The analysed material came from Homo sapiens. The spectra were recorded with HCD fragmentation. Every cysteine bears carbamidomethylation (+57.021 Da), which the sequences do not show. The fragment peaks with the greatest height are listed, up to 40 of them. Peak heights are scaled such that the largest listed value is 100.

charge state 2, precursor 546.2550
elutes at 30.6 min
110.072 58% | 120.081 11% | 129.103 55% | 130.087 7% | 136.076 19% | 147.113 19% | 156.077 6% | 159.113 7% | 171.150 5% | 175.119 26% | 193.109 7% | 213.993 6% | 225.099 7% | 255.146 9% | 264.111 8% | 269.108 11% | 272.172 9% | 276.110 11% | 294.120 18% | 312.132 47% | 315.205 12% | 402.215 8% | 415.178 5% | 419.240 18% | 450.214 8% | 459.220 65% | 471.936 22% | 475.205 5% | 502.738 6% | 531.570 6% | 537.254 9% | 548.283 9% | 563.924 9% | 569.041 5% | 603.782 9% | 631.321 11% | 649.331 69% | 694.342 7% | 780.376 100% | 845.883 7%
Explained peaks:
| m/z | ion |
|---|---|
| 110.072 | H immonium |
| 120.081 | F immonium |
| 175.119 | y1 |
| 225.099 | SH internal |
| 255.146 | y2-NH3 |
| 269.108 | HM internal |
| 272.172 | y2 |
| 294.120 | b3-H2O |
| 312.132 | b3 |
| 402.215 | y3-NH3 |
| 419.240 | y3 |
| 450.214 | y7-H2O²⁺ |
| 459.220 | y7²⁺ |
| 502.738 | y8²⁺ |
| 537.254 | precursor-H2O²⁺ |
| 548.283 | y4 |
| 631.321 | y5-H2O |
| 649.331 | y5 |
| 780.376 | y6 |
Best candidate: SSHMTEFPR - confident
PTMs: none; Chemical formula: C46H70N14O15S; Theoretical neutral mass: 1090.4866 Da; Matched intensity: 68%; Protein: Basic helix-loop-helix ARNT-like protein 2 (BMAL2, Q8WYA1); Location: 42-50; Measured neutral mass: 1090.495 Da; Order not fixed by the main ion series: none